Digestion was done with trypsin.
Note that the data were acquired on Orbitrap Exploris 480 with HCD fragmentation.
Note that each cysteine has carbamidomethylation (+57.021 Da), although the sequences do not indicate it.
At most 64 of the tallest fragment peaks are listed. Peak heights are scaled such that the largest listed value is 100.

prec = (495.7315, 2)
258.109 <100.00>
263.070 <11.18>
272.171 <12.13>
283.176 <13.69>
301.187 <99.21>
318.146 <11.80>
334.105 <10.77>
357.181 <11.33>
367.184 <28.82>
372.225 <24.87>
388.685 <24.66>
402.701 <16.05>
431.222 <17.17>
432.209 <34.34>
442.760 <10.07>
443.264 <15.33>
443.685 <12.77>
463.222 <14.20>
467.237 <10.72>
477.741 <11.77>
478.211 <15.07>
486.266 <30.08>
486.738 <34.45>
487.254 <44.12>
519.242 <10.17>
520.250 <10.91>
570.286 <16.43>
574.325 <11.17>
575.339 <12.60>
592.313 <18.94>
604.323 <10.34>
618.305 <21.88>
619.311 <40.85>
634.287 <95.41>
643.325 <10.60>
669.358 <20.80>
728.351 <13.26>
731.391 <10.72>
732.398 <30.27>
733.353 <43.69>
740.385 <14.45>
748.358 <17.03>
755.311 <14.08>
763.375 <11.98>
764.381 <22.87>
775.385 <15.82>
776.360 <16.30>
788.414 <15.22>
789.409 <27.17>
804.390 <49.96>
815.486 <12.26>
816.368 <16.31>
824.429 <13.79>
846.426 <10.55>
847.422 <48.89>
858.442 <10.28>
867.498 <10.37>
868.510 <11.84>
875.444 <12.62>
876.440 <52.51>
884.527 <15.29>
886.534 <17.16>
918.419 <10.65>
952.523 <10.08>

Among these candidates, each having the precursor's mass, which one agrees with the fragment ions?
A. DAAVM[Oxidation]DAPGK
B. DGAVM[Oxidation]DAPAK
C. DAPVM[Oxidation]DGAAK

Best fit: A
Count the b and y ions that match: 11 for A, 1 for B and 3 for C.

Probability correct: 99%
Fragment assignments: 301.19 y3; 372.23 y4; 487.25 y5; 634.29 y6; 733.35 y7; 367.18 y7++; 804.39 y8; 402.70 y8++; 875.44 y9; 258.11 b3; 357.18 b4; 283.18 y3-H2O; 570.29 y6-CH4SO; 669.36 y7-CH4SO; 334.11 internal-M[Oxidation]DA